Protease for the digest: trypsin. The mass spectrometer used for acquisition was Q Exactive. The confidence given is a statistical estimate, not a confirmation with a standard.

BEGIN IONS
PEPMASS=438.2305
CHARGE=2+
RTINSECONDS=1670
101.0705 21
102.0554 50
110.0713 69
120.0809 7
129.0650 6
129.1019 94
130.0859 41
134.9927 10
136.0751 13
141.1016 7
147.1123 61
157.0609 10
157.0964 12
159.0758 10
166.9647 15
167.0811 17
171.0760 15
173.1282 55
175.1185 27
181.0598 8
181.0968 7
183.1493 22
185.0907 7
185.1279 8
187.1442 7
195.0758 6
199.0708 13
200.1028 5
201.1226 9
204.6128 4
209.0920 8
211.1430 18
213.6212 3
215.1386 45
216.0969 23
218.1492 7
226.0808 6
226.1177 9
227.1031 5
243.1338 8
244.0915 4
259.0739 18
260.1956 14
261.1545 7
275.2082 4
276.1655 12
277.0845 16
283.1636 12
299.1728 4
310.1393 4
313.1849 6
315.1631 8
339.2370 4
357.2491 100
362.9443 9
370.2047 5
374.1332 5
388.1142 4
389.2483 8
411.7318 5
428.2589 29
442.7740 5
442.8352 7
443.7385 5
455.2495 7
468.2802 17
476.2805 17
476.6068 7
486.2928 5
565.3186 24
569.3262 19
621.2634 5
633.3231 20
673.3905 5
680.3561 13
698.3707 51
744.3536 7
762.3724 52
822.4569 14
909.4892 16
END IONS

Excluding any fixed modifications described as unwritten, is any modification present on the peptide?
Yes, this peptide carries oxidation on M3.

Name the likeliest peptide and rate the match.
  IEM[Oxidation]EPLK (99%)

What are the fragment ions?
357.25 [y3], 129.10 [y1-H2O], 147.11 [y1], 762.37 [y6], 698.37 [y6-CH4SO], 102.06 [immonium E], 215.14 [a2], 130.09 [y1-NH3], 633.32 [y5], 569.33 [y5-CH4SO], 468.28 [y4-H2O], 260.20 [y2], 243.13 [b2], 744.35 [y6-H2O], 486.29 [y4], 339.24 [y3-H2O]

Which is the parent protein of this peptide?
Cytosol non-specific dipeptidase (HMPREF9195_00954, A0AA87TF44, Treponema medium), residues 191 to 197.